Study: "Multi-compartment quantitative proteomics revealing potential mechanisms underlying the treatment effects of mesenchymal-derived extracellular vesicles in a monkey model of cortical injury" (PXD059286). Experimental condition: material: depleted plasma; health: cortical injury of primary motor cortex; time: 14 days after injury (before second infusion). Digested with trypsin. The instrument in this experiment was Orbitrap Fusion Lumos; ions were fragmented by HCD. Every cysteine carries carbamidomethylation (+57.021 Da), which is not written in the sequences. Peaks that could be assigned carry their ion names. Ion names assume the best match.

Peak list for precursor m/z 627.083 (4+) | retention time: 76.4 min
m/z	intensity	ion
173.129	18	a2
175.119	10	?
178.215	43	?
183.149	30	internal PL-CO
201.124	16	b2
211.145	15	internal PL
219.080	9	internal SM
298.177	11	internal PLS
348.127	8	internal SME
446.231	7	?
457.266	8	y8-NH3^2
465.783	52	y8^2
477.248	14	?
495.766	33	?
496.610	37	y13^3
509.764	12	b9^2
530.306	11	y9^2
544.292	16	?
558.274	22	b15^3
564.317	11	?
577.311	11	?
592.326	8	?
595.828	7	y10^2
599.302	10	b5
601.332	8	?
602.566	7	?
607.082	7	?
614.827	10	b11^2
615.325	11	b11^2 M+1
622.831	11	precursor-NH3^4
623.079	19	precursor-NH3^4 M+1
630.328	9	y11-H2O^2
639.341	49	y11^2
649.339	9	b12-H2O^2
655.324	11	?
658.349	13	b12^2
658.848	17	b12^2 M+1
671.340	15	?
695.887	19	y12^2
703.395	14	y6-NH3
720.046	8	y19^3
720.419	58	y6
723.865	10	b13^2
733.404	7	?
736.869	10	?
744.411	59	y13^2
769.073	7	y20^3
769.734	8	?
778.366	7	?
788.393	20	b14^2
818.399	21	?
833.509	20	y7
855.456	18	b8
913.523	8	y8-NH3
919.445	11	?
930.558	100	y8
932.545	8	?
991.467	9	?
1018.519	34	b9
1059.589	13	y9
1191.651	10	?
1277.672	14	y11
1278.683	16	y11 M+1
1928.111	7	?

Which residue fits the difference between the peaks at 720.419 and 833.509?
Taking the difference yields 113.090, in agreement with leucine or isoleucine (L/I), residue mass 113.084.

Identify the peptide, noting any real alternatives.
VTFHNKGAYPLSMEPIGVRFNK (99%)

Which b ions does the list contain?
b2, b5, b8, b9, b11, b12, b13, b14 and b15.

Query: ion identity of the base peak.
That peak, m/z 930.558, is y8: the last 8 residues (PIGVRFNK), charge 1+.

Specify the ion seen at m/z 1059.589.
Identity of m/z 1059.589: y9 - the last 9 residues (EPIGVRFNK), charge 1+.